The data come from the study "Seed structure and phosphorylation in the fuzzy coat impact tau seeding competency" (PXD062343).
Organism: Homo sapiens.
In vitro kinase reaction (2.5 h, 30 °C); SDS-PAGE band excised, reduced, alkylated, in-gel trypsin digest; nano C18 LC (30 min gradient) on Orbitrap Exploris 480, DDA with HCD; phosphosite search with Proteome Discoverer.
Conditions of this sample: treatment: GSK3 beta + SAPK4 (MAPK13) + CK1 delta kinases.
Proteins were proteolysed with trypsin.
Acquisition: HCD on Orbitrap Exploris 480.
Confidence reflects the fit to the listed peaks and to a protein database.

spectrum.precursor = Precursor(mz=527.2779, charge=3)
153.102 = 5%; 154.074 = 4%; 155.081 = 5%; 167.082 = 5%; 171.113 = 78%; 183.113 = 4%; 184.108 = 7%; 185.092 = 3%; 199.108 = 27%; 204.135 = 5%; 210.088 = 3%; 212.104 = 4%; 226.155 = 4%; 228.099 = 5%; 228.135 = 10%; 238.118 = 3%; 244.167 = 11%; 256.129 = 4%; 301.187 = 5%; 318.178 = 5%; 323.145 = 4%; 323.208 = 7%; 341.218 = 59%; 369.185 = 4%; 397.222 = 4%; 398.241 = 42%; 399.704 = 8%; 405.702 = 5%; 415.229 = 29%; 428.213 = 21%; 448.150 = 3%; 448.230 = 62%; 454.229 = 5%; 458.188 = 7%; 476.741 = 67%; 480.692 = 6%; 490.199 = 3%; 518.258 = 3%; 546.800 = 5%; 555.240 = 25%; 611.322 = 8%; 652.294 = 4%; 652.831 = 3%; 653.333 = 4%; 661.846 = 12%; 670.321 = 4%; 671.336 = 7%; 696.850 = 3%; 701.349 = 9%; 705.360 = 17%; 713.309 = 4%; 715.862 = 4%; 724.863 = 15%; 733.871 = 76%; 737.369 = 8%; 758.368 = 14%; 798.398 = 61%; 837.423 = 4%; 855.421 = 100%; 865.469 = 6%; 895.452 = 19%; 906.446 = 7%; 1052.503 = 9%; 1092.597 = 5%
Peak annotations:
- y(2) +GK, 204.135
- y(4) +GG, 318.178
- y(5) +P, 415.229
- y(7) +H(+57.02)Q, 737.369
- y(7)^2, 369.185
- y(8) +K, 865.469
- y(10) +NL, 1092.597
- y(10)^2, 546.800
- y(11)^2 +E, 611.322
- y(12)^2 +T, 661.846
- y(13)^2 +S, 705.360
- y(14)^2 +G, 733.871
- b(2) +IG, 171.113
- y(12)-17^2, 653.333
- y(13)-17^2, 696.850
- y(14)-18^2, 724.863
- b(2)-18, 153.102
- int. PGG, 212.104
Peptide matches:
* IGSTENLKH(+57.02)QPGGGK 75%